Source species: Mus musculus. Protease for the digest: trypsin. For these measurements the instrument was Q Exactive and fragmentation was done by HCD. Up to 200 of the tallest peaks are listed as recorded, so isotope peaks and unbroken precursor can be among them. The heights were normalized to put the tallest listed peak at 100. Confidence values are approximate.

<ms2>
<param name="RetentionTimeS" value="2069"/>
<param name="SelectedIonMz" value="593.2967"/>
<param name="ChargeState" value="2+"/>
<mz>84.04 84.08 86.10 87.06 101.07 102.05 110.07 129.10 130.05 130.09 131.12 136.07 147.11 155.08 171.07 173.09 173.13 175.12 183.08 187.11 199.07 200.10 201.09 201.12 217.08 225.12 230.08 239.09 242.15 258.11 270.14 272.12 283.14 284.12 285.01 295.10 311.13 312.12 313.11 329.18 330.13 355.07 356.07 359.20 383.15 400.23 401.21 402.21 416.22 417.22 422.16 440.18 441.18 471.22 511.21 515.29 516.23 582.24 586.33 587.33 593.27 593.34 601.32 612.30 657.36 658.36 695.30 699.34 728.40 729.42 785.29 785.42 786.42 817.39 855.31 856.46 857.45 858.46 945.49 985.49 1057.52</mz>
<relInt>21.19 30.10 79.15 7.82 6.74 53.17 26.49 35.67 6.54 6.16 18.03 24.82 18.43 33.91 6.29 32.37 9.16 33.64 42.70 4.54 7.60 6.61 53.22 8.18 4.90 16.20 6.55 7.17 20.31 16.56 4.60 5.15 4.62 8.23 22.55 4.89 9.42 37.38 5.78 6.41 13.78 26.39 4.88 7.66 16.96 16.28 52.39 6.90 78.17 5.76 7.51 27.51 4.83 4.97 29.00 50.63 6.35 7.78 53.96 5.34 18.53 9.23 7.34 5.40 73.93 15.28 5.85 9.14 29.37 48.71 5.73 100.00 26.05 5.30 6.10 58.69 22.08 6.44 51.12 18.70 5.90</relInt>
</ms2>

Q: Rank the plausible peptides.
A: EAEAGAAAVGPSR
Assignment confidence: secure, 99%
Other contenders: none found

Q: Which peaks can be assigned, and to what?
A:
  84.04 immonium E-H2O
  102.05 a1
  155.08 GP internal
  173.09 a2
  175.12 y1
  183.08 b2-H2O
  200.10 AGA internal
  201.09 b2
  242.15 AAV internal
  258.11 EAG internal
  272.12 AEA internal
  312.12 b3-H2O
  330.13 b3
  359.20 y3
  383.15 b4-H2O
  416.22 y4
  417.22 y4 13C
  440.18 b5-H2O
  441.18 b5-H2O 13C
  511.21 b6-H2O
  515.29 y5
  582.24 b7-H2O
  586.33 y6
  587.33 y6 13C
  657.36 y7
  728.40 y8
  785.42 y9
  786.42 y9 13C
  856.46 y10
  857.45 y10 13C
  858.46 y10 13C2
  985.49 y11